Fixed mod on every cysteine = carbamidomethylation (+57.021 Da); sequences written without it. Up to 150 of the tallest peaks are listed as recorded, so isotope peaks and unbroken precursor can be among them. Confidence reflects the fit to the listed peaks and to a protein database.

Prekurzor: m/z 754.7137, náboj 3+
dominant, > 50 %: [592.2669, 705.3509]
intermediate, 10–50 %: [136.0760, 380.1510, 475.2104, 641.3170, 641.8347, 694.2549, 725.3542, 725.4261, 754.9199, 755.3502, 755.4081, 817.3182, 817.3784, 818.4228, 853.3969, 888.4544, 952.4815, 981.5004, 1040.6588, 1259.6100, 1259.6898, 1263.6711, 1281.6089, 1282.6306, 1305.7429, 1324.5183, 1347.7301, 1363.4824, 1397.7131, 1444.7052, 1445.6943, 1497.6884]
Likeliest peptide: TGIIHDDISISEYLISESNR
Certainty: probable
Chemical formula: C97H156N26O36
Calculated monoisotopic mass: 2261.1176 Da
Mass error: +0.8 ppm
Explained intensity: 45%
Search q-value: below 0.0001
Precursor neutral mass: 2261.119 Da
Peak identities: y_6 = 705.3509; y_5 = 592.2669; b_13 = 1444.7052; imm. Y = 136.0760; b_12++ = 641.3170; y_7 = 818.4228; b_9 = 952.4815; y_8 = 981.5004; b_12 = 1281.6089; y_12 = 1397.7131

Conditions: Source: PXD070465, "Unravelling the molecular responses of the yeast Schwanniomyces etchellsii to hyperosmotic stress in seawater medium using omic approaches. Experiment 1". Sample details: organism: Schwanniomyces etchellsii; strain: CECT 11406; material: yeast cells. The protease used was trypsin. The mass spectrometer was TripleTOF 6600+.